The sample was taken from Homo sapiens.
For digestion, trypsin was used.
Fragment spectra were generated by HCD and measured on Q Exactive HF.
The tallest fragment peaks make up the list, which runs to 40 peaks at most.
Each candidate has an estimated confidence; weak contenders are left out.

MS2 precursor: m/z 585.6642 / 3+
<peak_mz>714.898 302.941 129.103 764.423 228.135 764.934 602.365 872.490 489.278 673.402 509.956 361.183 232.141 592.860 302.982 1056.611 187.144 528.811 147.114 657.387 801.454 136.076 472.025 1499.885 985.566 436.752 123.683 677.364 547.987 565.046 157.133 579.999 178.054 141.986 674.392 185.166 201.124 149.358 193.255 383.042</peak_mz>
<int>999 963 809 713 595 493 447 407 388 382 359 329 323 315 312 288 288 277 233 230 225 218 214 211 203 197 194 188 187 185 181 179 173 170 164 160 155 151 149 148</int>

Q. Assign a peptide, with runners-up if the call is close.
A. GGLVDEKALAQALKEGR
Conf.: almost certain, 99%

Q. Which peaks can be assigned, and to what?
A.
714.898: y13++
764.423: y14++
228.135: b3
602.365: y5
872.490: y8
489.278: y4
673.402: y6
509.956: y14+++
361.183: y3
232.141: y2
592.860: y11++
1056.611: y10
528.811: y10++
657.387: y12++
801.454: y7
985.566: y9
436.752: y8++
579.999: prec-NH3+++